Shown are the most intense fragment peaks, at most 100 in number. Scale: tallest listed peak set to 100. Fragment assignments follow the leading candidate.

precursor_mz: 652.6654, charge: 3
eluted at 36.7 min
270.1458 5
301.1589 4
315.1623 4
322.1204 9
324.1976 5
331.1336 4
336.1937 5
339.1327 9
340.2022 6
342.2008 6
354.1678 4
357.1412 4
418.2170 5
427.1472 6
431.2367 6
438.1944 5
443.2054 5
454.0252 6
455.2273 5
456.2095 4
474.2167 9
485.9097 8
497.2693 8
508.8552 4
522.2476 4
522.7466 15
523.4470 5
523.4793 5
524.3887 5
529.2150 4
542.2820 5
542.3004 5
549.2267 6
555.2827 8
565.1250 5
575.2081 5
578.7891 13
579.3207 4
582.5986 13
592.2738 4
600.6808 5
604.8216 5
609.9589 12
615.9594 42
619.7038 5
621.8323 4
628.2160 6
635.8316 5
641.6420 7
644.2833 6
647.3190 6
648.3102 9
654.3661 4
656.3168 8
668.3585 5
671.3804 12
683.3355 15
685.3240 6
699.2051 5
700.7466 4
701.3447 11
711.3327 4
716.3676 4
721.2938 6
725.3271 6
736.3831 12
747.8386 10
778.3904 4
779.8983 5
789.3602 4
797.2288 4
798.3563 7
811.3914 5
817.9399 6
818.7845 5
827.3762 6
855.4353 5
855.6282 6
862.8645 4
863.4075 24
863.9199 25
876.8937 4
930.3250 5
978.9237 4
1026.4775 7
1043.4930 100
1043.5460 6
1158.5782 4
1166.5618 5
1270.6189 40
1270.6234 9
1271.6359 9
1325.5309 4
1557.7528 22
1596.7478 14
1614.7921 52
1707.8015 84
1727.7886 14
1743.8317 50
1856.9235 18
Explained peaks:
- 671.3804: y6
- 336.1937: y6(2+)
- 1043.4930: y9
- 522.2476: y9(2+)
- 578.7891: y10(2+)
- 1270.6189: y11
- 1557.7528: y14
- 1614.7921: y15
- 1743.8317: y16
- 1856.9235: y17
- 342.2008: b3
- 497.2693: y5-H2O
- 654.3661: y6-NH3
- 1026.4775: y9-NH3
- 863.4075: y16-H2O(2+)
- 863.9199: y16-NH3(2+)
- 668.3585: b7-H2O
- 315.1623: internal TVN
- 529.2150: internal PC(cam)DR
Potential peptides:
  VIEGSTVNLPC(cam)DRPPSSK [0.90]
Modifications: carbamidomethylation on C11 | Formula: C82H138N24O29S | Calculated monoisotopic mass: 1954.9782 Da | Bond coverage: 8 of 17 | Precursor neutral mass: 1954.974 Da | Order not fixed by the main ion series: S5-V7, P10-D12, R13-K18

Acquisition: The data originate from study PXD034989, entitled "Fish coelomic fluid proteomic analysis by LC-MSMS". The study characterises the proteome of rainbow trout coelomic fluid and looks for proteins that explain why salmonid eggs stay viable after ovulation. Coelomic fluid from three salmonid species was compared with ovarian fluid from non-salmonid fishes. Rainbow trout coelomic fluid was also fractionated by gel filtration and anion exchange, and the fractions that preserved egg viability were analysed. The peptides come from proteins digested with trypsin. Instrument = timsTOF Pro.